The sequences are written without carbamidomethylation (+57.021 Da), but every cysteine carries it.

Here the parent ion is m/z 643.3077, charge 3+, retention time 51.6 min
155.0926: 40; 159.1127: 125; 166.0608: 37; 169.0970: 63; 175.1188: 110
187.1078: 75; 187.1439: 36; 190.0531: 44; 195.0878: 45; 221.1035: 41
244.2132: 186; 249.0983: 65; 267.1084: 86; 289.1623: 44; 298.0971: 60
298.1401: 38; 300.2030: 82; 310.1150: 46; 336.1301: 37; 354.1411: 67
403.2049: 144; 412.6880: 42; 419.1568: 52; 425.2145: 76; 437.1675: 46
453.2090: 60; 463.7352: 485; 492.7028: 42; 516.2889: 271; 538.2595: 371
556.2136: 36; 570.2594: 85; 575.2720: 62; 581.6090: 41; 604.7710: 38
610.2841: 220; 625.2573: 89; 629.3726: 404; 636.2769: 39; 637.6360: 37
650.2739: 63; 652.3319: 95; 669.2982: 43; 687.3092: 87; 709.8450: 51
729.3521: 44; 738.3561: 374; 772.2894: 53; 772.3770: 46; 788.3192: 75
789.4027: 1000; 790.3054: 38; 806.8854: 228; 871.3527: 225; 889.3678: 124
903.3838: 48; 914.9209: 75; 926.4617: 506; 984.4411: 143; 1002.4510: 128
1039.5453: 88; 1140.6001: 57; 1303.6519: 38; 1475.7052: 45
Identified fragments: 789.40 (y6); 926.46 (y7); 463.74 (y7^2); 629.37 (y5); 738.36 (y12^2); 538.26 (y13^3); 516.29 (y4); 806.89 (y13^2); 871.35 (b8-H2O); 610.28 (y15^3); 403.20 (y3); 984.44 (b9-H2O); 1002.45 (b9); 159.11 (a2); 889.37 (b8); 175.12 (y1); 652.33 (y10^2); 625.26 (b6); 1039.55 (y8); 267.11 (internal-EH); 570.26 (b10^2); 425.21 (a4); 788.32 (b7); 914.92 (y15^2); 187.11 (b2); 354.14 (internal-SEH); 249.10 (internal-EH-H2O); 650.27 (b11^2); 169.10 (b2-H2O); 453.21 (b4); 298.10 (internal-HC); 1140.60 (y9); 709.85 (y11^2); 772.38 (y6-NH3); 310.12 (internal-HGD); 437.17 (internal-GDYT); 1475.71 (y12); 195.09 (internal-HG); 289.16 (y2); 729.35 (y12-H2O^2); 298.14 (b3-H2O); 1303.65 (y10); 336.13 (internal-SEH-H2O); 637.64 (prec-NH3^3)
Peptide candidates:
#1 VSEHGDYTIHCLLNNR | almost certain, 99%
Formula: C81H126N26O27S | Calculated monoisotopic mass: 1926.9006 Da | Explained intensity: 86% | Bond coverage: 15 of 15 | Protein: Actin binding protein, putative (EHI_104390, C4LZ50) | Residues: 564-579 | Precursor neutral mass: 1926.901 Da

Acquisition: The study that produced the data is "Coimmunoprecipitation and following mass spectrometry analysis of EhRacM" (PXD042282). The sample originates from Entamoeba histolytica HM-1:IMSS. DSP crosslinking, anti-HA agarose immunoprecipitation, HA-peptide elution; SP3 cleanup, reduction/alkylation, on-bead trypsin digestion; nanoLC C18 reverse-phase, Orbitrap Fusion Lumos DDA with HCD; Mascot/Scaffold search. The digestion used trypsin. Instrument | Orbitrap Fusion Lumos.